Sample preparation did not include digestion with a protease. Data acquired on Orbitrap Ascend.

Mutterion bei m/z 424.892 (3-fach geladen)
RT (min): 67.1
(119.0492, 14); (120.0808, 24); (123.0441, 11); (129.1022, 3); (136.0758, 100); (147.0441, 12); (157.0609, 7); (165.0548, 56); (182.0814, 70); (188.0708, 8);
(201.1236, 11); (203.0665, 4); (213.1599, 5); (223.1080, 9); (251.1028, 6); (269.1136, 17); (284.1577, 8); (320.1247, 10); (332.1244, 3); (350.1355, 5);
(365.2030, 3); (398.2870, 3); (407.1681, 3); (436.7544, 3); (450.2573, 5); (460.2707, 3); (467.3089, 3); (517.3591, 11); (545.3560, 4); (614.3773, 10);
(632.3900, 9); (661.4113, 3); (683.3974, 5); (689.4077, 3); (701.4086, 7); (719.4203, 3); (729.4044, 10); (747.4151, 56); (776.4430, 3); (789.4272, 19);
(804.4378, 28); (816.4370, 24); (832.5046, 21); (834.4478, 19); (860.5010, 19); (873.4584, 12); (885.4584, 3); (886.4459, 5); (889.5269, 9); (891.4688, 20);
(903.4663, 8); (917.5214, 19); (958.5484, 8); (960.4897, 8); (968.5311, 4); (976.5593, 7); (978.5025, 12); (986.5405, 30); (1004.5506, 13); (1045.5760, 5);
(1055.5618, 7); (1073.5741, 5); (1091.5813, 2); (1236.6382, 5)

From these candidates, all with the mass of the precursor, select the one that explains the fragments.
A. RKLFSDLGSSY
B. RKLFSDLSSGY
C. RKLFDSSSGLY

A (RKLFSDLGSSY). Ion matches (b and y): 10 for A, 7 for B and 7 for C.

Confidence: near certain
Peak assignments:
- 120.0808: F immonium
- 136.0758: Y immonium
- 182.0814: y1
- 203.0665: internal SD
- 251.1028: y2-H2O
- 269.1136: y2
- 332.1244: internal FSD-H2O
- 350.1355: internal FSD
- 365.2030: b6-H2O^2
- 398.2870: b3
- 450.2573: b8-H2O^2
- 517.3591: a4
- 545.3560: b4
- 614.3773: b5-H2O
- 632.3900: b5
- 719.4203: a6
- 729.4044: b6-H2O
- 747.4151: b6
- 832.5046: a7
- 860.5010: b7
- 889.5269: a8
- 917.5214: b8
- 976.5593: a9
- 986.5405: b9-H2O
- 1004.5506: b9
- 1073.5741: b10-H2O
- 1091.5813: b10